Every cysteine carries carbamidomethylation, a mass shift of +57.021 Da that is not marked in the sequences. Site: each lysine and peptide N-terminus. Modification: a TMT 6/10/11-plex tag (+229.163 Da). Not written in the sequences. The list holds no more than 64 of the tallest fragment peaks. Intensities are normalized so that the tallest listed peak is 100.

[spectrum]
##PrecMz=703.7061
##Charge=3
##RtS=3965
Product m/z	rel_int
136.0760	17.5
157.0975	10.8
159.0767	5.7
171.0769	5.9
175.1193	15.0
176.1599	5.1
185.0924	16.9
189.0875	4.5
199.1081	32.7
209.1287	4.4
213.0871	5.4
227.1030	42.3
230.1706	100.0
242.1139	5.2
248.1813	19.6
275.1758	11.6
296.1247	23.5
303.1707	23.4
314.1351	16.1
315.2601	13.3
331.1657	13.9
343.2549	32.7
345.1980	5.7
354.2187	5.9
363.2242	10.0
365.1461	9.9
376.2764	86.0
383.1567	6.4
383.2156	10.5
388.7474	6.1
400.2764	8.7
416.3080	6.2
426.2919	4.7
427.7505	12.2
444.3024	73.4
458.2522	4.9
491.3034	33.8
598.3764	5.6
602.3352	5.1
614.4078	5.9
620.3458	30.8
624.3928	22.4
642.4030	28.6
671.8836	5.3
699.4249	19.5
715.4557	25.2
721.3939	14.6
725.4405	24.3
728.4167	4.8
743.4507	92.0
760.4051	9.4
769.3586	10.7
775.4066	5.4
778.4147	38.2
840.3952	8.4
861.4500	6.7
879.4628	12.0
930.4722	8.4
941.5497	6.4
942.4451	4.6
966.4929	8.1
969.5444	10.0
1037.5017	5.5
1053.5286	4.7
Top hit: LTPTTPESSSTGTEDK
Probability: 99%
Modifications: only the fixed ones; Theoretical neutral mass: 2108.0891 Da; Error: +3.5 ppm; Matched intensity: 73%; Cleavages seen: 13 of 15; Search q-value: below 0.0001; Organism: Mus musculus; Precursor neutral mass: 2108.096 Da; Order not shown by the fragments: P3-T4, P6-E7
Peak annotations: 159.0767: internal TG | 171.0769: internal ST-H2O | 189.0875: internal ST | 199.1081: internal TP | 227.1030: internal PE | 230.1706: tag ion | 296.1247: internal PES-H2O | 314.1351: internal PES | 315.2601: a1 | 343.2549: b1 | 376.2764: y1 | 416.3080: a2 | 426.2919: b2-H2O | 444.3024: b2 | 491.3034: y2 | 602.3352: y3-H2O | 614.4078: a4 | 620.3458: y3 | 624.3928: b4-H2O | 642.4030: b4 | 715.4557: a5 | 721.3939: y4 | 725.4405: b5-H2O | 743.4507: b5 | 760.4051: y5-H2O | 778.4147: y5 | 861.4500: y6-H2O | 879.4628: y6 | 941.5497: a7 | 966.4929: y7 | 969.5444: b7 | 1053.5286: y8

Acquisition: Derived from Mus musculus. The sample: material: spinal cord, Triton X-100 insoluble fraction; extract: 0.5% Triton X-100 insoluble fraction. Protease used: trypsin. The measurements were made on Orbitrap Fusion Lumos.